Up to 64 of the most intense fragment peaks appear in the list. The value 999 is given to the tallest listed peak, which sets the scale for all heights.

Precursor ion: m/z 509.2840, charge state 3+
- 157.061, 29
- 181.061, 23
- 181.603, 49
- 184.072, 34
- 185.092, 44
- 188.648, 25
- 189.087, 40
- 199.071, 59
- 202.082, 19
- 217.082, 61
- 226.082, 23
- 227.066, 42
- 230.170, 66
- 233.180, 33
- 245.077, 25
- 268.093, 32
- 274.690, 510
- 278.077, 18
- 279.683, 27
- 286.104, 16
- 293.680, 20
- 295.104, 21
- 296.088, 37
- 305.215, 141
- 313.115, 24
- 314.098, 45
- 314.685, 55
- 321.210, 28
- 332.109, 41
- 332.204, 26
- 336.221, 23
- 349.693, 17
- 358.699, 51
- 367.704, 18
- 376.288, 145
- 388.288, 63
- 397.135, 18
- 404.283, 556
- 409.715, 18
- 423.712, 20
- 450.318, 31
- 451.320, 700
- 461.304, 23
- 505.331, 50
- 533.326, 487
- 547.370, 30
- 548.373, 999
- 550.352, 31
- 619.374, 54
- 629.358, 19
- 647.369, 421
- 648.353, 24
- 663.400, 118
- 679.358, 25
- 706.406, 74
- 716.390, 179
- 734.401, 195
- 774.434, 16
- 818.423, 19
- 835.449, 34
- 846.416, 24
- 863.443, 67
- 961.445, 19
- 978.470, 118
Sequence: (+304.21)-VENSEDPK(+304.21), 99%
Elemental formula: C53[13C]14H110N12[15N]4O23 | Calculated mass: 1524.8281 Da | Error: +1.4 ppm | Intensity explained: 84% | Source protein: Vinculin (Vcl, Q64727) | Observed mass: 1524.830 Da | Cleavage: one end was not made by the enzyme
Peak identities: y1 451.32; y2 548.37; y2++ 274.69; y3 663.40; y3++ 332.20; b1 404.28; b2 533.33; b3 647.37; b4 734.40; b5 863.44; b6 978.47; y4-H2O 774.43; b3-H2O 629.36; b4-H2O 716.39; b5-NH3 846.42; b6-NH3 961.45; a1 376.29; a2 505.33; a3 619.37; a4 706.41; a5 835.45; internal NS-H2O 184.07; internal SE-CO 189.09; internal SE-H2O 199.07; internal NS 202.08; internal SE 217.08; internal ED-H2O 227.07; internal ED 245.08; internal SED-H2O 314.10; internal SED 332.11; intact tag 305.22

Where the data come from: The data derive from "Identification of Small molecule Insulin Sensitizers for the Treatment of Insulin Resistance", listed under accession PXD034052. The biological source of the sample is Mus musculus. Sample conditions: multiplex: pooled TMTpro-16plex channels of mixed experimental conditions. Peptides were generated by digestion with trypsin. The fragmentation method was HCD, and the measurements were made on Orbitrap Eclipse.